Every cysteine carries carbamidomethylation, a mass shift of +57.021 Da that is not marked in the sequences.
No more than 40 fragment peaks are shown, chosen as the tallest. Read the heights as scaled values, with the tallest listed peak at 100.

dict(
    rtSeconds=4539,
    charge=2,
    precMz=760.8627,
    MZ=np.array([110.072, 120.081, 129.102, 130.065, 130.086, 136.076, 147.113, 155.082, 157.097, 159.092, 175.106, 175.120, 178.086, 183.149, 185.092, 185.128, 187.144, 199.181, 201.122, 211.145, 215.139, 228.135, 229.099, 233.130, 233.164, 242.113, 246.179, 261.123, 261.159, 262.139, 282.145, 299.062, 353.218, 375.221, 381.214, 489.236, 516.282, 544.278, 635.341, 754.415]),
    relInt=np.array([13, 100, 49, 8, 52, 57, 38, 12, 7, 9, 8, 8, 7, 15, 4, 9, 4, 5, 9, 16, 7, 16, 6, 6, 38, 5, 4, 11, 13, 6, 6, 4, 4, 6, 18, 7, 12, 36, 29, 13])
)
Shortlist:
#1 FLEYM[+15.9949]WPYLDK (0.95)
Mods: oxidation on M5 | Formula: C75H101N13O19S | Mass error: +3.4 ppm | Share of listed intensity explained: 62% | Backbone bonds with an ion: 5 of 10
Peak labels: 120.081 is immonium F | 136.076 is immonium Y | 130.086 is y1-NH3 | 129.102 is y1-H2O | 233.164 is a2 | 147.113 is y1 | 635.341 is y5 | 261.159 is b2 | 261.123 is int. PY | 159.092 is immonium W | 489.236 is int. PYLD | 233.130 is int. PY-CO | 375.221 is y3 | 262.139 is y2

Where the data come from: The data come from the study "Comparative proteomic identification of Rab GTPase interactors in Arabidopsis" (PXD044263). Species: Arabidopsis thaliana. Experimental condition: strain: Col-0; material: roots; treatment: naphthyl acetic acid; dose: 5 µM; time: 3 days after treatment (17 days growth); medium: 0.3x Murashige and Skoog, 1% sucrose, liquid; extract: anti-GFP co-immunoprecipitation of crosslinked microsomes. Cleaved with trypsin. Run on Q Exactive.